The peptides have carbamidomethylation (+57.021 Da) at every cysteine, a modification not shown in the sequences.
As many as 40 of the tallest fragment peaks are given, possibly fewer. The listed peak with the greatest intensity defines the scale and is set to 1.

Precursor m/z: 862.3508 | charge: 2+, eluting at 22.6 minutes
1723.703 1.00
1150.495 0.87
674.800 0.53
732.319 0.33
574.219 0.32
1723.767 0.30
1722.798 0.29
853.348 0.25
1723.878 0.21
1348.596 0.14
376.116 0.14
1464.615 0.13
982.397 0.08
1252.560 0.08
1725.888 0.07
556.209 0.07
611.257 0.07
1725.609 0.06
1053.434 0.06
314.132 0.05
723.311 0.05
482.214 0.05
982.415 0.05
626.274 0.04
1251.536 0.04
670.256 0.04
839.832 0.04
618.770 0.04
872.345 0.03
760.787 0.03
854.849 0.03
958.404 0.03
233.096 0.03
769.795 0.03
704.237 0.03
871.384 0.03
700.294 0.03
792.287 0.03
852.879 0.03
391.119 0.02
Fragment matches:
mz,ion
1723.703,prec
1150.495,y9
674.800,y11^2+
732.319,y12^2+
574.219,b5
853.348,y6
1348.596,y11
376.116,b3
982.397,y7
556.209,b5-H2O
611.257,y4
1053.434,y8
314.132,int(DPT)
723.311,y12-H2O^2+
482.214,y3
626.274,y10^2+
1251.536,y10
233.096,a2
Possible identities:
* MEDPTPAENQECFR | very strong
Molecular formula: C70H106N20O27S2
Precursor error: -6.2 ppm
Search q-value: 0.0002
Neutral mass: 1722.687 Da
Cleavage: one end was not made by the enzyme

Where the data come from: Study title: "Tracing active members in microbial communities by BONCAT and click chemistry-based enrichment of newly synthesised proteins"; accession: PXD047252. The study's record names Saccharomyces cerevisiae and Escherichia coli str. K-12 substr. W3110. Ball-mill lysis, acetone or methanol/chloroform protein extraction, click-chemistry biotin tagging, enrichment on amino acid-blocked streptavidin beads with DTT elution, FASP tryptic digestion; nanoLC timsTOF Pro in PASEF mode. Sample conditions: extract: newly synthesised protein eluate (amino acid-blocked streptavidin beads). Cleaved with trypsin. Note that the instrument was Bruker Daltonics timsTOF series.